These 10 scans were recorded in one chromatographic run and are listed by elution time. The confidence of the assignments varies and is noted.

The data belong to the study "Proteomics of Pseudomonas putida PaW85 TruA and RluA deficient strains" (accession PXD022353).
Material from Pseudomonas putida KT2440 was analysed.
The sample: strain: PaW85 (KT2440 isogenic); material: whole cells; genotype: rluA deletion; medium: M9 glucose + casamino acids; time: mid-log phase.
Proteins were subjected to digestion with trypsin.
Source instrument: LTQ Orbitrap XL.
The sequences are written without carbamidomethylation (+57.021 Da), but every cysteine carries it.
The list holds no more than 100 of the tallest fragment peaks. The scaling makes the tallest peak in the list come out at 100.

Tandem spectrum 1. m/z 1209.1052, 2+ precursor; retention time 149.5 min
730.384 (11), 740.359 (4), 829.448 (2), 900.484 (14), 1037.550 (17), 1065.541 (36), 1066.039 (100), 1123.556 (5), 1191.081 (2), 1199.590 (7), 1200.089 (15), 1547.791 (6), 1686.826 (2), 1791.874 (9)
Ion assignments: y7+ at 730.384, y8+ +V at 829.448, y9+ +A at 900.484, y10+ +H at 1037.550, y14+ at 1547.791, y19++ at 1065.541, b7+ at 740.359, prec-NH3++ at 1199.590, y19++ 13C at 1066.039, prec-NH3++ 13C at 1200.089
Suggested sequence: GLDPNKDQSYFLHAVGGQEIAR via the M+2 peak
How sure: 0.55
Could also be: GLDPNKDQSYFLHAVGGEQIAR via the M+2 peak 0.25; GLDPNKDQ[Deamidated]SYFLHAVGGQEIAR via the M+1 peak 0.10

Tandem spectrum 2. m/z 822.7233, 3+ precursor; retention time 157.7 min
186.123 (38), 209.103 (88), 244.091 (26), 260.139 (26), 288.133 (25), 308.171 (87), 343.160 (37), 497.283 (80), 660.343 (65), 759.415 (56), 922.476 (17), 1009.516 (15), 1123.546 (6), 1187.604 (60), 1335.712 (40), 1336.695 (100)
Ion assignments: y5+ at 497.283, y7+ +VY at 759.415, y8+ +Y at 922.476, y9+ +S at 1009.516, y10+ +N at 1123.546, b6+ at 660.343, a2+ at 186.123
Suggested sequence: NVFNKGYDEGAFNSYVYPGAPR via the M+1 peak
How sure: 0.90
Modified residues: none
Elemental formula: C113H157N29O34
Explained intensity: 36%
Backbone bonds with an ion: 6 of 21
Protein: Metal-pseudopaline receptor CntO (PP_3155, Q88I46)
Stretches of unproven order: N1-G6, Y7-F12, V16-Y17, P18-R22

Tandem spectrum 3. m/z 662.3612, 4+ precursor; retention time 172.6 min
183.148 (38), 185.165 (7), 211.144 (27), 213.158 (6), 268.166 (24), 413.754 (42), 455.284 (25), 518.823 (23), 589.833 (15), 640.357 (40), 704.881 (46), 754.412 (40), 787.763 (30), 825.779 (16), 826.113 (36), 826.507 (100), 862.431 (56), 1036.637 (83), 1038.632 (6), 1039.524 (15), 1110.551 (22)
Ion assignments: y8++ at 455.284, y11++ +GPD at 589.833, y12++ +T at 640.357, y13++ +E at 704.881, y14++ +V at 754.412, y22+++ at 787.763, y23+++ +N at 825.779, b10+ at 1039.524, y23+++ 13C at 826.113
Suggested sequence: VANPLREMGAVVETGPDGRPPLTIR via the M+1 peak
How sure: 0.90
Modified residues: none
Elemental formula: C114H193N35O35S
Explained intensity: 38%
Backbone bonds with an ion: 8 of 24
Protein: 3-phosphoshikimate 1-carboxyvinyltransferase (aroA, Q88M05)
Stretches of unproven order: V1-A2, P4-A10, G15-D17, G18-R25

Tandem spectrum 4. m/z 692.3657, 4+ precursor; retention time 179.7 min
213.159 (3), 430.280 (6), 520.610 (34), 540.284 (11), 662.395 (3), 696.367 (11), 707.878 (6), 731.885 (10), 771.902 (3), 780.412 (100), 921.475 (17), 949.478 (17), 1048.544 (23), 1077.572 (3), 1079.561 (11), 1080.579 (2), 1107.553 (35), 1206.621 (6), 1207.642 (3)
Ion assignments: y4+ at 430.280, y8+ at 949.478, y9+ +V at 1048.544, y12++ +NTK at 696.367, y13++ +A at 731.885, y14++ +P at 780.412, y14+++ at 520.610, b6+ at 662.395, b9+ +DSG at 921.475, b10+ +W at 1107.553, b11+ +V at 1206.621, y14-NH3++ at 771.902, a10+ at 1079.561
Suggested sequence: VAQLHIDSGWVPANTKVNEFEAAIR via the M+1 peak
How sure: 0.90
Modified residues: none
Elemental formula: C124H193N35O37
Explained intensity: 91%
Backbone bonds with an ion: 9 of 24
Protein: Probable protein kinase UbiB (ubiB, A5WA47)
Stretches of unproven order: V1-I6, D7-G9, N14-K16, N18-E21, A22-R25

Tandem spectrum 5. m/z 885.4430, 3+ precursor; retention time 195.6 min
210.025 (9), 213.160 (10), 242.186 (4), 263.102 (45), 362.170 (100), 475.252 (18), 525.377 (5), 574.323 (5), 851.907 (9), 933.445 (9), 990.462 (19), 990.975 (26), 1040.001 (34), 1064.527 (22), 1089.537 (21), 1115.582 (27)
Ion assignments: y11+ at 1115.582, y17++ at 851.907, y18++ +Y at 933.445, y19++ +N at 990.462, y20++ +V at 1040.001, y21++ +V at 1089.537, b2+ +FD at 263.102, b3+ +V at 362.170, b4+ +I at 475.252, b5+ +V at 574.323, int. VI at 213.160
Suggested sequence: FDVIVVNYANGDMVGHTGVFEAAVK via the M+2 peak
How sure: 0.90
Modified residues: none
Elemental formula: C120H182N30O36S
Explained intensity: 82%
Backbone bonds with an ion: 8 of 24
Protein: 2,3-bisphosphoglycerate-independent phosphoglycerate mutase (gpmI, Q88CX4)
Stretches of unproven order: F1-D2, A9-V14, G15-K25

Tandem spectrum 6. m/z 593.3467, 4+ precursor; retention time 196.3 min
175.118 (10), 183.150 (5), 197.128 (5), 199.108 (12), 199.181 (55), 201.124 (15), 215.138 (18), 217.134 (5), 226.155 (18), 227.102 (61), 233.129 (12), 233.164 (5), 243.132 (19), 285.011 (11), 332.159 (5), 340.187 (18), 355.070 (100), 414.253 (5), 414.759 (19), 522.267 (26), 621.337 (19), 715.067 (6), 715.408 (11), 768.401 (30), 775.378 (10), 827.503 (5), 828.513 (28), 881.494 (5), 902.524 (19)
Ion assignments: y1+ +R at 175.118, y4+ +YSP at 522.267, y5+ +V at 621.337, y6+ +F at 768.401, y7+ +I at 881.494, y15++ at 902.524, y18+++ +PEL at 715.067, a2+ at 199.181, int. IPE at 340.187
Suggested sequence: LIPELPKPVPKFEIFVYSPR via the M+1 peak
How sure: 0.90
Modified residues: none
Elemental formula: C117H181N25O27
Explained intensity: 34%
Backbone bonds with an ion: 7 of 19
Protein: NAD-specific glutamate dehydrogenase (gdhB, Q88L55)
Stretches of unproven order: P3-L5, P6-E13, Y17-P19

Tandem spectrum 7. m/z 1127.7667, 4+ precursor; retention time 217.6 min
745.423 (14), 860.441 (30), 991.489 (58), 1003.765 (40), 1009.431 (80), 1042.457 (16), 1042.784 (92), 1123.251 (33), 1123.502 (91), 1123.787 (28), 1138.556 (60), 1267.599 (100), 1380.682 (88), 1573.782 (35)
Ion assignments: y6+ at 745.423, y7+ +D at 860.441, y8+ +M at 991.489, y9+ +F at 1138.556, y10+ +E at 1267.599, y11+ +I at 1380.682, b28+++ at 1009.431, b29+++ +V at 1042.457, b29+++ 13C at 1042.784
Suggested sequence: HNFDGGHAVFELADGGHHDHMVNVDTSEVIEFMDAEIEKR via the M+3 peak
How sure: 0.55

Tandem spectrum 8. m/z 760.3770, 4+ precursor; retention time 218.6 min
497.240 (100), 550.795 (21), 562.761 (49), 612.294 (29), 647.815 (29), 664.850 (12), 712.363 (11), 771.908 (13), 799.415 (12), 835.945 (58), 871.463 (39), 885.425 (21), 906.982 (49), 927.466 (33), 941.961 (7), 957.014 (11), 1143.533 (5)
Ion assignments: y7+ at 799.415, y9+ +GA at 927.466, y11+ +SE at 1143.533
Suggested sequence: QAIIGSTCHASLELAAQAASEGASYVAFGR via the M+2 peak
How sure: 0.60

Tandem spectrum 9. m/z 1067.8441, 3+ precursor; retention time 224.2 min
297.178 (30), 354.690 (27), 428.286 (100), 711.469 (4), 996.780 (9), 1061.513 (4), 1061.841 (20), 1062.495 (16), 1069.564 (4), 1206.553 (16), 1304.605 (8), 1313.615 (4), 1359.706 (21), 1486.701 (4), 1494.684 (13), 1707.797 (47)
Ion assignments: y4++ at 297.178, y5++ +D at 354.690, y17++ at 1062.495, y25++ at 1494.684, b23++ at 1304.605, prec-H2O+++ at 1061.513, prec-NH3+++ at 1061.841
Suggested sequence: VLGEYVEETGSEWGRELSENLDDYVRR via the M+1 peak
How sure: 0.35
Could also be: VLAEYVDETGSEWGRELSENLDDYVRR via the M+1 peak 0.25
The evidence is split between these peptides.

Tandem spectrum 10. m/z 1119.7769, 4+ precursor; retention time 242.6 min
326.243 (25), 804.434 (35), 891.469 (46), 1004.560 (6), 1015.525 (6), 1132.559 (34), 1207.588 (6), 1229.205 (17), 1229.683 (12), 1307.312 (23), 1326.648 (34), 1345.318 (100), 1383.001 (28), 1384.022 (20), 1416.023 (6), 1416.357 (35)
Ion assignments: y6+ at 804.434, y7+ +S at 891.469, y8+ +L at 1004.560, y17++ at 1015.525
Suggested sequence: QMN[Deamidated]TPYATGAQWYMQGPFNADAPPELGYQLQLSPQQIYR via the M+2 peak
How sure: 0.20
Could also be: QMNTPYATGAQWYMQGPFN[Deamidated]ADAPPELGYQLQLSPQQIYR via the M+2 peak 0.20